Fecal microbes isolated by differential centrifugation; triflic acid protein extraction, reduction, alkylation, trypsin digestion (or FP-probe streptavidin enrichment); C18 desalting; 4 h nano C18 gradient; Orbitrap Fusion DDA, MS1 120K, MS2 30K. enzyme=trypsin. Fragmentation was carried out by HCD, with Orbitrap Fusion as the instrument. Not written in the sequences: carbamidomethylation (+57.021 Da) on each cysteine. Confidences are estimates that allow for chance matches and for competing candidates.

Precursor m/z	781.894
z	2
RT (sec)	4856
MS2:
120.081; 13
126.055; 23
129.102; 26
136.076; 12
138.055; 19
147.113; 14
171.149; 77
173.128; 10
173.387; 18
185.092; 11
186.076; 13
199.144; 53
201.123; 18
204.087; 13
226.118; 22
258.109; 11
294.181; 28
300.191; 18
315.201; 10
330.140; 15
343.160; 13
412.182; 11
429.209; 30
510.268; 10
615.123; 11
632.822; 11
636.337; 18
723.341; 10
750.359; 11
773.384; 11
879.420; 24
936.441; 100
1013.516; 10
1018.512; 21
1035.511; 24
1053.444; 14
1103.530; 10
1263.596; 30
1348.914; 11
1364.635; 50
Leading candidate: VVTGGNVGNENDIFK
Estimated confidence: high
PTMs: none
Elemental formula: C67H107N19O24
Calculated mass: 1561.7736 Da
Share of listed intensity explained: 65%
Bonds covered: 8 of 14
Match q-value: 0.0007
Measured neutral mass: 1561.773 Da
Peaks accounted for: 120.081 = F immonium | 129.102 = y1-H2O | 147.113 = y1 | 171.149 = a2 | 173.128 = internal-VT-CO | 199.144 = b2 | 201.123 = internal-VT | 294.181 = y2 | 300.191 = b3 | 330.140 = internal-TGGN | 343.160 = internal-NDI | 510.268 = b6-H2O | 636.337 = y5 | 773.384 = precursor-NH3++ | 879.420 = y7 | 936.441 = y8 | 1035.511 = y9 | 1263.596 = y12 | 1364.635 = y13